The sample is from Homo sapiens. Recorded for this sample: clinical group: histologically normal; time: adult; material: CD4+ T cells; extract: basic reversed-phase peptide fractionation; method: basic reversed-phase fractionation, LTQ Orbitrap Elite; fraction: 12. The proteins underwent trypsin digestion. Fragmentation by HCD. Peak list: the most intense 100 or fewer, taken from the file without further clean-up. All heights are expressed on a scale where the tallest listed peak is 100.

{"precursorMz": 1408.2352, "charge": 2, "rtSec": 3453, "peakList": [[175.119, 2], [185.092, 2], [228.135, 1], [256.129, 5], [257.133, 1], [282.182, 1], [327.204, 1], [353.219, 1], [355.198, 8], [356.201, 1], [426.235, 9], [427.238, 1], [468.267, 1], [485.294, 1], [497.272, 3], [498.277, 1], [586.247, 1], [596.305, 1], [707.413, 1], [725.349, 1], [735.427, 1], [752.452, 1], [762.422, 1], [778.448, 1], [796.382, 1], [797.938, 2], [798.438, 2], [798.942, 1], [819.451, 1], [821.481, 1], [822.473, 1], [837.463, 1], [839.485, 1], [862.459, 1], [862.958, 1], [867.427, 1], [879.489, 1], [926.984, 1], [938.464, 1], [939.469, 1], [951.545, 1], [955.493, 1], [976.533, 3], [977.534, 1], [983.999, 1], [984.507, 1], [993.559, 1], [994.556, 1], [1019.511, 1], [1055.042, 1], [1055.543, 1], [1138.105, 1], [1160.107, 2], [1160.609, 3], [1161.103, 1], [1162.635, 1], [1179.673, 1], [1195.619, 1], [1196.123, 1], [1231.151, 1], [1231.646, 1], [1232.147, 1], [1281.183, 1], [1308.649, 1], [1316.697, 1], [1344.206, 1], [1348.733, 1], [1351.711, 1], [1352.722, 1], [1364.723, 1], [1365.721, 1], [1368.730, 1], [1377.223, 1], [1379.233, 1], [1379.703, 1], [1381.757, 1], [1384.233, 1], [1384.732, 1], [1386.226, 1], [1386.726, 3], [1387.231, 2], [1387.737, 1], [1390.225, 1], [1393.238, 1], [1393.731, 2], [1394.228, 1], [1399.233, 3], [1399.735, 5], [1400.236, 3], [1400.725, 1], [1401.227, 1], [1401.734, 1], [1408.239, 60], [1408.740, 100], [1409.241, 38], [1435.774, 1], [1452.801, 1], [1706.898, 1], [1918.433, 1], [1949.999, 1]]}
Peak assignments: y(1) 175.119, b(2) 185.092, a(3) 228.135, b(3) 256.129, b(3) iso1 257.133, internal APL 282.182, a(4) 327.204, internal AAPL 353.219, b(4) 355.198, b(4) iso1 356.201, b(5) 426.235, b(5) iso1 427.238, y(4)-NH3 468.267, y(4) 485.294, b(6) 497.272, b(6) iso1 498.277, b(8) 707.413, y(7)-NH3 735.427, y(7) 752.452, y(16)²⁺ 762.422, b(9) 778.448, y(17)²⁺ 797.938, y(17)²⁺ iso1 798.438, y(17)²⁺ iso2 798.942, y(8)-H2O 821.481, y(8) 839.485, y(18)²⁺ 862.459, y(18)²⁺ iso1 862.958, y(9)-NH3 879.489, y(19)²⁺ 926.984, y(20)²⁺ 955.493, y(10)-NH3 976.533, y(10)-NH3 iso1 977.534, y(21)²⁺ 983.999, y(21)²⁺ iso1 984.507, y(10) 993.559, y(10) iso1 994.556, y(22)²⁺ 1019.511, y(23)²⁺ 1055.042, y(23)²⁺ iso1 1055.543, y(25)²⁺ 1160.107, y(25)²⁺ iso1 1160.609, y(25)²⁺ iso2 1161.103, y(12)-NH3 1162.635, y(12) 1179.673, y(26)²⁺ 1195.619, y(26)²⁺ iso1 1196.123, y(27)²⁺ 1231.151, y(27)²⁺ iso1 1231.646, y(27)²⁺ iso2 1232.147, y(30)²⁺ 1351.711, y(14)-NH3 1364.723, y(14)-NH3 iso1 1365.721, y(14) 1381.757, precursor-H2O²⁺ 1399.233, precursor-H2O²⁺ iso1 1399.735, precursor-H2O²⁺ iso2 1400.236, precursor²⁺ 1408.239, precursor²⁺ iso1 1408.740, precursor²⁺ iso2 1409.241, y(15)-NH3 1435.774, y(15) 1452.801, y(18)-NH3 1706.898, y(21)-NH3 1949.999
What it could be: {"(ac)-AAAVAAPLAAGGEEAAATTSVPGSPGLPGRR": 0.99}
Modified residues: acetylation on the N-terminus | Molecular formula: C120H199N37O41 | Calculated monoisotopic mass: 2814.4624 Da | Bond coverage: 22 of 30 | Neutral mass: 2814.456 Da